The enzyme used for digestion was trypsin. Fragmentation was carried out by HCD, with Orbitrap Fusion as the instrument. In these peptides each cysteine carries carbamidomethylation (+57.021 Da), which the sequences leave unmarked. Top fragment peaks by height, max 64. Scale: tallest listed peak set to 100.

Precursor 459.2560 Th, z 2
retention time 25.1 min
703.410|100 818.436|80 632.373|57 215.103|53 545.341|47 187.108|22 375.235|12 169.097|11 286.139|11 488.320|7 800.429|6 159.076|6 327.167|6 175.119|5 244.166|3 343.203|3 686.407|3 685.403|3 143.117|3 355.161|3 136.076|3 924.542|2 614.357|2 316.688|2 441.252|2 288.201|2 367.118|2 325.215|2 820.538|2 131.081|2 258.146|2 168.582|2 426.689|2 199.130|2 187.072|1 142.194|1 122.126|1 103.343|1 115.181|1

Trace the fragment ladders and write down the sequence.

Since the precursor at m/z 459.2560 has charge 2+, its neutral mass is 916.497 Da.

From the C-terminus, the y series, with water plus one proton (19.018) as its origin:
y1 175.119: +156.101 = R
y2 288.201: +113.082 = L/I
y3 375.235: +87.034 = S
y4 488.320: +113.085 = L/I
y5 545.341: +57.021 = G
y6 632.373: +87.032 = S
y7 703.410: +71.037 = A
y8 818.436: +115.026 = D
MH+ exceeds the last y ion by 99.07, corresponding to V

From a start of one proton (1.007), the b ions read from the N-terminal end:
b2 215.103: +214.096 = a gap, perhaps D + V
b3 286.139: +71.036 = A

The peptide assignment is VDASGLSLR, for which the calculated mass is 916.498 Da. These steps cannot tell L from I.

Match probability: 0.99
Annotated peaks: y1 175.12, y2 288.20, y3 375.24, y4 488.32, y5 545.34, y6 632.37, y6²⁺ 316.69, y7 703.41, y8 818.44, b2 215.10, b3 286.14, y6-H2O 614.36, y7-H2O 685.40, y7-H2O²⁺ 343.20, y8-H2O 800.43, b4-H2O 355.16, a2 187.11, a3 258.15, internal AS-CO 131.08, internal AS 159.08, internal DA 187.07